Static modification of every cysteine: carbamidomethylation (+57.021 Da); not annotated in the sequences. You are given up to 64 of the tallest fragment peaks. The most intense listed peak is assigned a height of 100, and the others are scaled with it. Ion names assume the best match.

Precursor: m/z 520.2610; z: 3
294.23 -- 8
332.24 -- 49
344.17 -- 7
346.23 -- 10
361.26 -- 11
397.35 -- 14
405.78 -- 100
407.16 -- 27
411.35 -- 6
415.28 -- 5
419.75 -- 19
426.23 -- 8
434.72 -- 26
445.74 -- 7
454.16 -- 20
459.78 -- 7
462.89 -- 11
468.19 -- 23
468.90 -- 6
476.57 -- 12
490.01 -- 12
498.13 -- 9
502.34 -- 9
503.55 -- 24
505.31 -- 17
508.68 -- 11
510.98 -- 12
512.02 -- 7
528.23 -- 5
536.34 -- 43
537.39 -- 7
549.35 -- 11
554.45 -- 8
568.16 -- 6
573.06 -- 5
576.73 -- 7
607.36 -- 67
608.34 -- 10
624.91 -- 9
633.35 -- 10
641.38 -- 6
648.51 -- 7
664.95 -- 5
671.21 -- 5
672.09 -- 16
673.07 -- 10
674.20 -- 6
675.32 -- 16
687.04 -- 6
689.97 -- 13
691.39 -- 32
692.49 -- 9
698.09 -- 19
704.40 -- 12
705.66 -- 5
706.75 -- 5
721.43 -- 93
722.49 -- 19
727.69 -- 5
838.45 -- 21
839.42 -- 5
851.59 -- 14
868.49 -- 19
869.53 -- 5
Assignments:
y2	294.23
y3	407.16
y4	536.34
y5	607.36
y6	721.43
y6++	361.26
y7	868.49
y7++	434.72
y9++	573.06
y10++	641.38
b3	415.28
b5	691.39
b5++	346.23
b6	838.45
b6++	419.75
b9++	576.73
b10++	633.35
y6-NH3	704.40
y4 isotope	537.39
y5 isotope	608.34
b5 isotope	692.49
y6 isotope	722.49
b6 isotope	839.42
y7 isotope	869.53
Ranking:
1) YNHYLFNAELFK [99%]
Elemental formula: C76H103N17O19
Theoretical neutral mass: 1557.7616 Da
Precursor mass error: -0.3 ppm
Backbone bonds with an ion: 8 of 11

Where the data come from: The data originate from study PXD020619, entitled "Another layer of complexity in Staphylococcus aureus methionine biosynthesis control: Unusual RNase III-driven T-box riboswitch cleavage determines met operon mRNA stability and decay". Material from Staphylococcus aureus subsp. aureus str. Newman was analysed. The digestion used trypsin. Spectra were acquired by CID fragmentation. Low-resolution MS/MS; allow 0.5 m/z on fragment masses.